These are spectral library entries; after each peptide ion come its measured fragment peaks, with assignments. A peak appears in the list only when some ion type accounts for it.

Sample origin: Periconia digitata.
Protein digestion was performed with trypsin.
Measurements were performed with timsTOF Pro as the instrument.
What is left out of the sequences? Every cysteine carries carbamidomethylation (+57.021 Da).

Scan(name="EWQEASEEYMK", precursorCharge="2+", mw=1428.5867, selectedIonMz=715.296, peak_list={
    288.130: (85, "a2+"),
    293.112: (23, "int EY"),
    298.116: (164, "b2-H2O+"),
    329.145: (29, "int QEA"),
    346.122: (20, "int SEE"),
    416.188: (22, "a3+"),
    426.172: (329, "b3-H2O+"),
    429.185: (21, "y7++"),
    441.214: (111, "y3+"),
    444.184: (162, "b3+"),
    555.211: (208, "b4-H2O+"),
    570.252: (189, "y4+"),
    573.227: (56, "b4+"),
    626.253: (166, "b5-H2O+"),
    681.287: (50, "y5-H2O+"),
    699.294: (221, "y5+"),
    786.329: (889, "y6+"),
    839.358: (55, "y7-H2O+"),
    857.366: (893, "y7+"),
    968.401: (97, "y8-H2O+"),
    971.369: (39, "b8-H2O+"),
    986.408: (999, "y8+"),
    1096.454: (182, "y9-H2O+"),
    1097.443: (321, "y9-NH3+"),
    1114.463: (648, "y9+"),
    1300.545: (64, "y10+"),
    1429.589: (324, "p+")
})
Est. probability: 0.99

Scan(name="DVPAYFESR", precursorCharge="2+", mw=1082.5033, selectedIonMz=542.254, peak_list={
    538.259: (188, "y4+"),
    701.322: (644, "y5+"),
    772.359: (678, "y6+"),
    869.410: (999, "y7+")
})
Est. probability: 0.95

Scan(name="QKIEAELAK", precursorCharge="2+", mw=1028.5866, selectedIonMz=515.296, peak_list={
    240.130: (26, "b2-NH3+"),
    314.166: (33, "int IEA"),
    331.232: (26, "y3+"),
    341.182: (29, "b6-H2O++"),
    352.232: (18, "b3-H2O+"),
    353.214: (143, "b3-NH3+"),
    443.211: (36, "int IEAE"),
    460.271: (60, "y4+"),
    481.267: (53, "b4-H2O+"),
    506.290: (689, "p-H2O++"),
    506.784: (874, "p-NH3++"),
    531.309: (202, "y5+"),
    553.293: (78, "b5-NH3+"),
    642.341: (29, "y6-H2O+"),
    660.351: (538, "y6+"),
    681.354: (110, "b6-H2O+"),
    682.331: (180, "b6-NH3+"),
    773.433: (999, "y7+"),
    794.437: (139, "b7-H2O+"),
    795.415: (46, "b7-NH3+"),
    812.447: (45, "b7+"),
    865.466: (46, "b8-H2O+"),
    866.457: (174, "b8-NH3+"),
    883.493: (85, "b8+"),
    901.536: (123, "y8+")
})
Est. probability: 0.99